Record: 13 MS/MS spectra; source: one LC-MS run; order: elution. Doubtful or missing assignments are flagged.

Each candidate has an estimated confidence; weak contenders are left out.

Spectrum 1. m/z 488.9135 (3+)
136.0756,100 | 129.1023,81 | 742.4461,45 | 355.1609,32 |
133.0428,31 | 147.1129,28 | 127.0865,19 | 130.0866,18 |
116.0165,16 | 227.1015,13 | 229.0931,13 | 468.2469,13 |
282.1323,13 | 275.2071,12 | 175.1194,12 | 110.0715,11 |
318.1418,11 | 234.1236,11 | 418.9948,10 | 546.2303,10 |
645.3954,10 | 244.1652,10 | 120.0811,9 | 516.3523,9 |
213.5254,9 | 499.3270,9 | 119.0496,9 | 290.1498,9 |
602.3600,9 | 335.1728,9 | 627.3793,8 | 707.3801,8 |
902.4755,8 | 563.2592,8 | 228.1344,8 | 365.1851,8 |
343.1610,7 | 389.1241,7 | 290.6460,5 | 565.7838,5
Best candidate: [Carbamyl]-YKNNC[Carbamidomethyl]PEQLKK (65%) or YK[Carbamyl]NNC[Carbamidomethyl]PEQLKK (25%)
Marked peaks for the first candidate:
* 147.1129 = y(1)
* 275.2071 = y(2)
* 516.3523 = y(4)
* 645.3954 = y(5)
* 742.4461 = y(6)
* 902.4755 = y(7)
* 565.7838 = y(9)(2+)
* 335.1728 = b(2)
* 563.2592 = b(4)
* 282.1323 = b(4)(2+)
* 129.1023 = y(1)-18
* 130.0866 = y(1)-17
* 499.3270 = y(4)-17
* 627.3793 = y(5)-18
* 318.1418 = b(2)-17
* 546.2303 = b(4)-17
* 227.1015 = internal-PE
* 229.0931 = internal-NN
* 355.1609 = internal-PEQ
* 389.1241 = internal-NNC[Carbamidomethyl]
* 468.2469 = internal-PEQL
* 133.0428 = immonium C(cam)
* 136.0756 = immonium Y

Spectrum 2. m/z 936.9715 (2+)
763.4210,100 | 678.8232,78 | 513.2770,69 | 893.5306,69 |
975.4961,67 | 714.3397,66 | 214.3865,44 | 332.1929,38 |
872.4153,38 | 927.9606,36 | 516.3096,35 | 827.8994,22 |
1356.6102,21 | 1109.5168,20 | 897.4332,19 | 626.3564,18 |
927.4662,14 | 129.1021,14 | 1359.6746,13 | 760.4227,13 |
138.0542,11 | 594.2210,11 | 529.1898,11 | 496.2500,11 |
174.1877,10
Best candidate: RLQDIHPDHEDAINAK isolated at M+1 (99%)
Marked peaks:
* 332.1929 = y(3)
* 516.3096 = y(5)
* 897.4332 = y(8)
* 1109.5168 = y(10)
* 1359.6746 = y(12)
* 513.2770 = b(4)
* 626.3564 = b(5)
* 763.4210 = b(6)
* 975.4961 = b(8)
* 1356.6102 = b(11)
* 678.8232 = b(11)(2+)
* 714.3397 = b(12)(2+)
* 827.8994 = b(14)(2+)
* 129.1021 = y(1)-18
* 496.2500 = b(4)-17
* 927.4662 = p-18(2+)
* 927.9606 = p-17(2+)

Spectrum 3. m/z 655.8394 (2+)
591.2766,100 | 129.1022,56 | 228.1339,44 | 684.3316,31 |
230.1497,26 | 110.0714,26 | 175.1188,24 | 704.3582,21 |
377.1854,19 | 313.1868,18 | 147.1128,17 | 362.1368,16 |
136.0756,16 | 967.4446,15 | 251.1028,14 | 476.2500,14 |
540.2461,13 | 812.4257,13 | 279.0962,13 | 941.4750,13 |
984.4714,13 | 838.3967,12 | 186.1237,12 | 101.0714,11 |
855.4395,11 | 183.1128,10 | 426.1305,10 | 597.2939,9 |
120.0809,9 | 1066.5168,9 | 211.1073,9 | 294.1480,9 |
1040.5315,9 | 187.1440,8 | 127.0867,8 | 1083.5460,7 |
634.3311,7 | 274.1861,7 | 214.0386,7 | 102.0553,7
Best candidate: INVEK[Carbamyl]STGTYR (80%) or something else (20%)
Marked peaks:
* 175.1188 = y(1)
* 597.2939 = y(5)
* 684.3316 = y(6)
* 855.4395 = y(7)
* 984.4714 = y(8)
* 1083.5460 = y(9)
* 228.1339 = b(2)
* 838.3967 = y(7)-17
* 967.4446 = y(8)-17
* 1066.5168 = y(9)-17
* 211.1073 = b(2)-17
* 102.0553 = immonium E
* 136.0756 = immonium Y

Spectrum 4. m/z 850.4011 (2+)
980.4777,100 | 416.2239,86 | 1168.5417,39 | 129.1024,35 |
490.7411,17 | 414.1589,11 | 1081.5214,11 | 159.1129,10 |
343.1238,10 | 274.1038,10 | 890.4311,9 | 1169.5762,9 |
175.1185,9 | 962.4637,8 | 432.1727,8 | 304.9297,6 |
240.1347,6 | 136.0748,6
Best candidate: SASDAVSTPPGTPDPSGR isolated at M+1 (90%)
Marked peaks:
* 175.1185 = y(1)
* 416.2239 = y(4)
* 980.4777 = y(10)
* 490.7411 = y(10)(2+)
* 1081.5214 = y(11)
* 432.1727 = b(5)
* 1168.5417 = b(13)
* 962.4637 = y(10)-18
* 343.1238 = b(4)-18
* 414.1589 = b(5)-18
* 274.1038 = internal-ASD

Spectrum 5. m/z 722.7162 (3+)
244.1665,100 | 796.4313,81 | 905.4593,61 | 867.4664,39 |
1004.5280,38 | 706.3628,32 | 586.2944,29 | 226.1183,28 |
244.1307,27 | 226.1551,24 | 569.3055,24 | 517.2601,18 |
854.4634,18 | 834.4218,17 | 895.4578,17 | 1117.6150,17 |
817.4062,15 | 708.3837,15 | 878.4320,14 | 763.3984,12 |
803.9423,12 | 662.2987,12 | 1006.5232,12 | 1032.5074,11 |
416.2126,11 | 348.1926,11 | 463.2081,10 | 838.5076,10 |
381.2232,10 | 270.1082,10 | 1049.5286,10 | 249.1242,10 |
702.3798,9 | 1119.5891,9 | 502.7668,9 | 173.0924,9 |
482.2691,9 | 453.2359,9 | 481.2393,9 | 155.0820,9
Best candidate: ATDKTFVDK[Carbamyl]LVAQHSTHPK (90%)
Marked peaks:
* 244.1665 = y(2)
* 381.2232 = y(3)
* 482.2691 = y(4)
* 569.3055 = y(5)
* 706.3628 = y(6)
* 834.4218 = y(7)
* 905.4593 = y(8)
* 453.2359 = y(8)(2+)
* 1004.5280 = y(9)
* 502.7668 = y(9)(2+)
* 1117.6150 = y(10)
* 702.3798 = y(12)(2+)
* 173.0924 = b(2)
* 416.2126 = b(4)
* 517.2601 = b(5)
* 763.3984 = b(7)
* 878.4320 = b(8)
* 1049.5286 = b(9)
* 226.1551 = y(2)-18
* 817.4062 = y(7)-17
* 155.0820 = b(2)-18
* 270.1082 = b(3)-18
* 1032.5074 = b(9)-17
* 244.1307 = internal-DK
* 249.1242 = internal-TF
* 348.1926 = internal-TFV
* 463.2081 = internal-HSTH

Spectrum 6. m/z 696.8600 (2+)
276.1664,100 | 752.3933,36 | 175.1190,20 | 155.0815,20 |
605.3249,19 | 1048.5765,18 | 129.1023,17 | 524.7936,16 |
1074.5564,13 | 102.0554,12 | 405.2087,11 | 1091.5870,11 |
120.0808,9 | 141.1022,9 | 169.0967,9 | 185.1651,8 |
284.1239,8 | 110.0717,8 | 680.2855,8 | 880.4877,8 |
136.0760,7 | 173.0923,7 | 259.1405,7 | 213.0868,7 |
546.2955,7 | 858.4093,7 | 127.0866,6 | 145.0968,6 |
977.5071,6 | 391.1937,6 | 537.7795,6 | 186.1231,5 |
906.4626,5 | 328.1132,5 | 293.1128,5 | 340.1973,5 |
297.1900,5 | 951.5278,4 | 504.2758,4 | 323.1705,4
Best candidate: unassigned

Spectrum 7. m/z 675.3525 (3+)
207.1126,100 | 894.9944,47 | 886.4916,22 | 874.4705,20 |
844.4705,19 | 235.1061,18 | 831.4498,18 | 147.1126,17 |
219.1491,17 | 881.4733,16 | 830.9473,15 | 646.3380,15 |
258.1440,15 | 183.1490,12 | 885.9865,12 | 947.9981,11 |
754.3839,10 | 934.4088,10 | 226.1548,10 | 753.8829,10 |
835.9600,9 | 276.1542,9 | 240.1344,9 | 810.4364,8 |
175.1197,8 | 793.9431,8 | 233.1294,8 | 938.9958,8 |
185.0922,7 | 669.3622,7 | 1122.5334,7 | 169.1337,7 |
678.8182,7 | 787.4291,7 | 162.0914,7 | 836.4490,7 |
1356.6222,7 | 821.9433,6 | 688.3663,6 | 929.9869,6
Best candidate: FVKDAFHEYVVNGLQEK isolated at M+1 (90%)
Marked peaks:
* 147.1126 = y(1)
* 276.1542 = y(2)
* 688.3663 = y(6)
* 787.4291 = y(7)
* 886.4916 = y(8)
* 753.8829 = b(13)(2+)
* 258.1440 = y(2)-18
* 929.9869 = y(16)-17(2+)
* 219.1491 = a(2)
* 754.3839 = b(13)(2+) isotope

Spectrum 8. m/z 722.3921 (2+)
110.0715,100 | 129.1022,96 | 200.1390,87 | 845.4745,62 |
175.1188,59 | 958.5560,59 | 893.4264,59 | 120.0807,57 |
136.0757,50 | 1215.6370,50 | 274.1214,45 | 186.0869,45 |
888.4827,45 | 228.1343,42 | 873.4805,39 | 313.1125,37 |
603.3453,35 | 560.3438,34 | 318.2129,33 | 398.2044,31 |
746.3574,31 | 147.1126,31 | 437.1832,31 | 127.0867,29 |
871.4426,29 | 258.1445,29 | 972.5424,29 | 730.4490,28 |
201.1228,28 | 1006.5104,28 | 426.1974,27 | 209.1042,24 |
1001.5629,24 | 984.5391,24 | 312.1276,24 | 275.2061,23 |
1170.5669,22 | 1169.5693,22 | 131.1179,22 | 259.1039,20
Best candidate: no peptide assigned

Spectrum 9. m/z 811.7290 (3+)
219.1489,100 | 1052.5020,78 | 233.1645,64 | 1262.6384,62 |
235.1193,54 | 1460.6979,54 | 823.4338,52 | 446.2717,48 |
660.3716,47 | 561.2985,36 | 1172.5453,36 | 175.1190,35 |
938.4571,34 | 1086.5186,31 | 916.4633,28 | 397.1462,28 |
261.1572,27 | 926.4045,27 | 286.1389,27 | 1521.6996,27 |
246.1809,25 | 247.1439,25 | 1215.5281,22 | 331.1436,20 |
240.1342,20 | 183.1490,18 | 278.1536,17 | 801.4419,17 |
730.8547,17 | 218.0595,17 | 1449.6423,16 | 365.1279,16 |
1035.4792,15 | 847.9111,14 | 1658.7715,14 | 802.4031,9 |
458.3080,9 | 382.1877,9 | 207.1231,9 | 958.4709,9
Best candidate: FVDGLMIHSGNPINDYVDTAVR (90%)
Marked peaks:
* 175.1190 = y(1)
* 446.2717 = y(4)
* 561.2985 = y(5)
* 660.3716 = y(6)
* 823.4338 = y(7)
* 938.4571 = y(8)
* 1052.5020 = y(9)
* 1262.6384 = y(11)
* 247.1439 = b(2)
* 1035.4792 = y(9)-17
* 219.1489 = a(2)
* 286.1389 = internal-DGL
* 382.1877 = internal-MIH

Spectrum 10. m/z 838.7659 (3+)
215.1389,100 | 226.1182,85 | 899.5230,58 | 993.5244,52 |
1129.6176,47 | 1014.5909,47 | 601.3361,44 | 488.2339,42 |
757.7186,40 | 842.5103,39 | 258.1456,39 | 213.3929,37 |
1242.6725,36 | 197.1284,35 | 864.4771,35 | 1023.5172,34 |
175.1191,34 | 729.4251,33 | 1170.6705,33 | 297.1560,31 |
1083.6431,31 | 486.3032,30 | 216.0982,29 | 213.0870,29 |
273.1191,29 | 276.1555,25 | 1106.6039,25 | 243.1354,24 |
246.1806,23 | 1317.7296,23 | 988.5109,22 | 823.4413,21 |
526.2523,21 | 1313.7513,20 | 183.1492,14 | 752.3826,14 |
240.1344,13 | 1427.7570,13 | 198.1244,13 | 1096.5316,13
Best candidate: ELPQASDQTTEAIDTALKDLTPR isolated at M+1 (90%)
Marked peaks:
* 175.1191 = y(1)
* 486.3032 = y(4)
* 601.3361 = y(5)
* 729.4251 = y(6)
* 842.5103 = y(7)
* 1014.5909 = y(9)
* 1129.6176 = y(10)
* 1313.7513 = y(12)
* 1023.5172 = y(19)(2+)
* 757.7186 = y(21)(3+)
* 243.1354 = b(2)
* 215.1389 = a(2)
* 297.1560 = internal-PQA

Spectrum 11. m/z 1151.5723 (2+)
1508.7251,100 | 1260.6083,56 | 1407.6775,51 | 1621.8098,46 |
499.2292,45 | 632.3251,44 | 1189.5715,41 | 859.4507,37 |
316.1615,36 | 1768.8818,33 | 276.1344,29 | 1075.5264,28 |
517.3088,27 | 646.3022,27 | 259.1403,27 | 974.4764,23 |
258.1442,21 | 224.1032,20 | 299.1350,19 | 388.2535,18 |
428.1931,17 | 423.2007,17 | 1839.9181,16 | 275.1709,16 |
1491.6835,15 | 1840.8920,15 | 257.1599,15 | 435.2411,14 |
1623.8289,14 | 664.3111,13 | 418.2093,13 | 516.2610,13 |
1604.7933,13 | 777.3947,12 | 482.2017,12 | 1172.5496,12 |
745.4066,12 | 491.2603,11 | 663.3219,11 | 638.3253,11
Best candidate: SK[Carbamyl]GFAFITFANTDNIDEIQK (90%)
Marked peaks:
* 275.1709 = y(2)
* 388.2535 = y(3)
* 632.3251 = y(5)
* 745.4066 = y(6)
* 859.4507 = y(7)
* 974.4764 = y(8)
* 1075.5264 = y(9)
* 1189.5715 = y(10)
* 1260.6083 = y(11)
* 1407.6775 = y(12)
* 1508.7251 = y(13)
* 1621.8098 = y(14)
* 1768.8818 = y(15)
* 1839.9181 = y(16)
* 259.1403 = b(2)
* 316.1615 = b(3)
* 257.1599 = y(2)-18
* 258.1442 = y(2)-17
* 1172.5496 = y(10)-17
* 1491.6835 = y(13)-17
* 1604.7933 = y(14)-17
* 299.1350 = b(3)-17
* 516.2610 = b(5)-18
* 663.3219 = b(6)-18
* 664.3111 = b(6)-17
* 777.3947 = b(7)-17
* 276.1344 = internal-GFA
* 423.2007 = internal-GFAF

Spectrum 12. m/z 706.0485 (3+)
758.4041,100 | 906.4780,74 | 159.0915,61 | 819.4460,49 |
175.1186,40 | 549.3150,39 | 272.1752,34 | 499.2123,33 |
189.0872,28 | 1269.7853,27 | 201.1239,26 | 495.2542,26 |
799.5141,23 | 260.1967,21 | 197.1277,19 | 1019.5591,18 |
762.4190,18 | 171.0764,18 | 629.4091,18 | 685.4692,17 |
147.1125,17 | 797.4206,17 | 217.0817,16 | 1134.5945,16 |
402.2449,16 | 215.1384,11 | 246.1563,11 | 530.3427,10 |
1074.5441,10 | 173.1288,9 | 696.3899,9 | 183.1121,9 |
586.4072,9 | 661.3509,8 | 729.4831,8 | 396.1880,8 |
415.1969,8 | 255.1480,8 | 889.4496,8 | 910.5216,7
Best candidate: WIDVLTSIISTQPSQADIK isolated at M+1 (90%)
Marked peaks:
* 147.1125 = y(1)
* 260.1967 = y(2)
* 661.3509 = y(6)
* 758.4041 = y(7)
* 1074.5441 = y(10)
* 415.1969 = b(3)
* 797.4206 = b(7)-18
* 272.1752 = a(2)
* 499.2123 = internal-PSQAD
* 159.0915 = immonium W

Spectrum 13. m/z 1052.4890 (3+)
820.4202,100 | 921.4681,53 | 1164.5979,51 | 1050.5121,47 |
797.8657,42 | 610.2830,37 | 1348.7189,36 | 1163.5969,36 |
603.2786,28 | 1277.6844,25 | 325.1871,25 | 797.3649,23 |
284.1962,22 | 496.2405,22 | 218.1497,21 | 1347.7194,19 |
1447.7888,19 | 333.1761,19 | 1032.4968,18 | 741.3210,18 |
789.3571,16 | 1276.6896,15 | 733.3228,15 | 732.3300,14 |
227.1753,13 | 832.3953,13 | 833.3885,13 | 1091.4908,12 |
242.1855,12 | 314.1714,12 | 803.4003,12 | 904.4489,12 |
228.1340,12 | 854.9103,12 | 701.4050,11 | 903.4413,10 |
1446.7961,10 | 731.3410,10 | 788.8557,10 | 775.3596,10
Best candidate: unknown

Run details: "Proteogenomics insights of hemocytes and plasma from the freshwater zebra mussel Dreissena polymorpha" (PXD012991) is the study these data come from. Species sampled: Dreissena polymorpha. The digest was prepared with trypsin. Data were collected on Q Exactive.